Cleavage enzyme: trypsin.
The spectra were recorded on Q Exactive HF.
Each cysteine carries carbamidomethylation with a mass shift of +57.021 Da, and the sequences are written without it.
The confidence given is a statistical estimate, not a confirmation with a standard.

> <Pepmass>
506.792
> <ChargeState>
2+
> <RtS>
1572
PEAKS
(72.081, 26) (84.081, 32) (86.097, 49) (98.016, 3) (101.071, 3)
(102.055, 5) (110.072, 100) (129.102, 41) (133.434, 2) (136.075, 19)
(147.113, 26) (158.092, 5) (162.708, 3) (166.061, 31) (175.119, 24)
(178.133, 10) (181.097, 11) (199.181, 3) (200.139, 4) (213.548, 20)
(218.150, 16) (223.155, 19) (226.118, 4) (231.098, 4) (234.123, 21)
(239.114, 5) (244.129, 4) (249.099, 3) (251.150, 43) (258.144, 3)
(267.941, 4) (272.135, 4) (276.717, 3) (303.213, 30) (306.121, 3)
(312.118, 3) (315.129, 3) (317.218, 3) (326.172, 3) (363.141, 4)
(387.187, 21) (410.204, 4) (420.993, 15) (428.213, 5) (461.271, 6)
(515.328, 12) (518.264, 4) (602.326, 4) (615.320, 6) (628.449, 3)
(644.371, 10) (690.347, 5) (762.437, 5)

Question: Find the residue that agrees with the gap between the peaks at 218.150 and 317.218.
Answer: That is a gap of 99.068, so it matches valine (V) (residue mass 99.068).

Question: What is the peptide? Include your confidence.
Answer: LHSTIGSVAK (98%)

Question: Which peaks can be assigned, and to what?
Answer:
m/z 72.08: immonium V
m/z 84.08: immonium K-NH3
m/z 86.10: immonium L/I
m/z 110.07: immonium H
m/z 129.10: y1-H2O
m/z 147.11: y1
m/z 200.14: y2-H2O
m/z 218.15: y2
m/z 223.16: a2
m/z 226.12: int GSV-H2O
m/z 244.13: int GSV
m/z 251.15: b2
m/z 258.14: int IGS
m/z 317.22: y3
m/z 461.27: y5
m/z 762.44: y8

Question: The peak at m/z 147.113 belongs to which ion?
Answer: m/z 147.113: y1, the last residue (K), charge 1+.